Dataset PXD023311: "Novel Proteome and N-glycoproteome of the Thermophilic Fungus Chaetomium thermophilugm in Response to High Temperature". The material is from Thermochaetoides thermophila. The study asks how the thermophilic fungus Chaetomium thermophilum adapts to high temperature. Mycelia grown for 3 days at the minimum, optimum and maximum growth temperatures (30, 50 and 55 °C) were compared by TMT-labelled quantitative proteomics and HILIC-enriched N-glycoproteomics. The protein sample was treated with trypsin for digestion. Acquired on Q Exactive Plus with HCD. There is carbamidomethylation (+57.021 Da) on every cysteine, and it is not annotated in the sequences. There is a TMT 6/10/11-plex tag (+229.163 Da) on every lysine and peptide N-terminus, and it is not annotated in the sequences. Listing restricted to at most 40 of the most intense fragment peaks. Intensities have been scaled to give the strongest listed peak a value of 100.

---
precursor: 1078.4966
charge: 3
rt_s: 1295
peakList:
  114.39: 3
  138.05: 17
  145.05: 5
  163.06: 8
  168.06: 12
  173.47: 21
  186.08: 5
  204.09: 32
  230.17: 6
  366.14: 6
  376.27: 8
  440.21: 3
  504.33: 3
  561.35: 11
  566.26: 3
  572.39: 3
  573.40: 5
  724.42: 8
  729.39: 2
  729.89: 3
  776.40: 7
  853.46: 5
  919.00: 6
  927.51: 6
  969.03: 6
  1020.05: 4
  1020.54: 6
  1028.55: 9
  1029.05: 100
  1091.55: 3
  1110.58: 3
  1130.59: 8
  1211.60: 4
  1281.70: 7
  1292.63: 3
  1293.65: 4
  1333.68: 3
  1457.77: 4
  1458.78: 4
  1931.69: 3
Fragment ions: oxonium HexNAc fragment (138.05) | oxonium HexNAc-2H2O (168.06) | oxonium HexNAc-H2O (186.08) | oxonium HexNAc (204.09) | whole tag (230.17) | oxonium HexHexNAc (366.14) | y1 (376.27) | y2 (504.33) | y3 (561.35) | y4 (724.42) | y5 (853.46) | Y0++ (927.51) | Y1++ (1029.05) | b9 (1130.59) | Y3++ (1211.60) | y9 (1281.70) | Y4++ (1292.63) | b10 (1293.65)
Candidates, best first:
* GN[Glycan:HexNAc2Hex6]ATPAFLEYGQK as its M+1 isotope (confidence 90%)
Modifications: an N-glycan of composition HexNAc2Hex6 on N2 | Calculated mass: 3231.4846 Da | Intensity explained: 68% | Protein match: Peptidase S33 tripeptidyl aminopeptidase-like C-terminal domain-containing protein (CTHT_0019240, G0S310) | Organism: Chaetomium thermophilum | Observed mass: 3232.468 Da (M+1 peak)